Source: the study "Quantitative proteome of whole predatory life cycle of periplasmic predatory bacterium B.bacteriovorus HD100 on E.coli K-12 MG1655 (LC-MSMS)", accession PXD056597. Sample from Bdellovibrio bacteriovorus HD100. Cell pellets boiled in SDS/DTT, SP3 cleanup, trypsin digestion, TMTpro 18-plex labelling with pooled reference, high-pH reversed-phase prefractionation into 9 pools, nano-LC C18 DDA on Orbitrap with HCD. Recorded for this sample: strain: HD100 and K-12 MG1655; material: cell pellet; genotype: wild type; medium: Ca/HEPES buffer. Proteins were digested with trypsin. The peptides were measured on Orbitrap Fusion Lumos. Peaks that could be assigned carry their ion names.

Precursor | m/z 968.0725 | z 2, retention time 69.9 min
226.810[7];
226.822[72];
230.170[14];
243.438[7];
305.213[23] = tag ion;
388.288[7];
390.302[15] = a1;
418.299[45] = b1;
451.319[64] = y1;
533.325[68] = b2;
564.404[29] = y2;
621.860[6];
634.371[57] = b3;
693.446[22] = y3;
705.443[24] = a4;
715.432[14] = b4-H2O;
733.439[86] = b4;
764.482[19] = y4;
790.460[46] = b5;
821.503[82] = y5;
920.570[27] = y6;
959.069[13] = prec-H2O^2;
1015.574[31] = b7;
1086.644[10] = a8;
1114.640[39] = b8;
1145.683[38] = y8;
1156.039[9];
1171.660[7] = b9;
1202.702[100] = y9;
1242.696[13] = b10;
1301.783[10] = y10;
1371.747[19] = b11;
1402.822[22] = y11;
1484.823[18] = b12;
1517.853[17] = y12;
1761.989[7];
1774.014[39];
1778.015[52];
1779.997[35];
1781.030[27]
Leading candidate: (tmtpro)-IDTVGPQVGAELK(tmtpro), very high
PTMs: a TMTpro tag on the N-terminus and a TMTpro tag on K13 | Calculated monoisotopic mass: 1934.1334 Da | Mass error: -1.5 ppm | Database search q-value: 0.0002 | Measured neutral mass: 1934.130 Da | Residues whose order the peaks leave open: P6-Q7